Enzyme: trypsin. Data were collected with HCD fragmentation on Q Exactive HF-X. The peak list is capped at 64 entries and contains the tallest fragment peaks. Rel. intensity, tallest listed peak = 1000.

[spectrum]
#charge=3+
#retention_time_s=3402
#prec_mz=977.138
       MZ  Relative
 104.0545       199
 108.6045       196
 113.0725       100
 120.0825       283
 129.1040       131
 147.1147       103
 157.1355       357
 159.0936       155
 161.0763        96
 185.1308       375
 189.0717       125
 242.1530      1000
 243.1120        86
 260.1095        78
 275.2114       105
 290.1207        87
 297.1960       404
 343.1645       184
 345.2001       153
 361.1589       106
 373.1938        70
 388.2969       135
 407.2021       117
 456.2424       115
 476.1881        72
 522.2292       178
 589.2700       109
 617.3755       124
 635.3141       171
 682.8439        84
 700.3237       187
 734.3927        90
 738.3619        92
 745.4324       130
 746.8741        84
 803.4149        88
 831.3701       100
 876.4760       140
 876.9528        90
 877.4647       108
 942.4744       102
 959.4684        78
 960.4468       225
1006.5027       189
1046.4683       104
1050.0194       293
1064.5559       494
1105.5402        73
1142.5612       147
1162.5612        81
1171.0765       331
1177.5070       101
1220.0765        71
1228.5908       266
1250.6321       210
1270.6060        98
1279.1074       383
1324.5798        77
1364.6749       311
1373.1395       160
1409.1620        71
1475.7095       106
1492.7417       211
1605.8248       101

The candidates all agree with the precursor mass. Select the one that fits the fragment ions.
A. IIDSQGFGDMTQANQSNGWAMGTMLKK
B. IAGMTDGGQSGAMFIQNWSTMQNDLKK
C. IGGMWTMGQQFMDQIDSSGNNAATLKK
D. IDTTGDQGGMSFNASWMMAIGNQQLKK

It is B, IAGMTDGGQSGAMFIQNWSTMQNDLKK. b and y ion matches: 3 for A, 30 for B, 4 for C and 5 for D.

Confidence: 0.99
Identified fragments: y1 +K at 147.1147 | y2 +K at 275.2114 | y3 +L at 388.2969 | y5 +ND at 617.3755 | y6 +Q at 745.4324 | y7 +M at 876.4760 | y9 +ST at 1064.5559 | y10 +W at 1250.6321 | y11 +N at 1364.6749 | y11 2+ at 682.8439 | y12 +Q at 1492.7417 | y12 2+ at 746.8741 | y13 +I at 1605.8248 | y13 2+ at 803.4149 | y14 2+ +F at 876.9528 | y15 2+ +M at 942.4744 | y17 2+ +GA at 1006.5027 | y18 2+ +S at 1050.0194 | y20 2+ +GQ at 1142.5612 | y21 2+ +G at 1171.0765 | y22 2+ +D at 1228.5908 | y23 2+ +T at 1279.1074 | y25 2+ +GM at 1373.1395 | b2 +IA at 185.1308 | b3 +G at 242.1530 | b4 +M at 373.1938 | b6 +TD at 589.2700 | b9 +GGQ at 831.3701 | b12 +SGA at 1046.4683 | b13 +M at 1177.5070 | b14 +F at 1324.5798 | y1-H2O at 129.1040 | y12-NH3 at 1475.7095 | y12-NH3 2+ at 738.3619 | y19-NH3 2+ at 1105.5402 | y21-NH3 2+ at 1162.5612 | y22-NH3 2+ at 1220.0765 | y23-NH3 2+ at 1270.6060 | a2 at 157.1355 | a4 at 345.2001 | internal GM-CO at 161.0763 | internal GM at 189.0717 | internal QN at 243.1120 | internal MQ at 260.1095 | internal GMT at 290.1207 | internal NDL at 343.1645 | internal TMQ at 361.1589 | imm(M) at 104.0545 | imm(F) at 120.0825 | imm(W) at 159.0936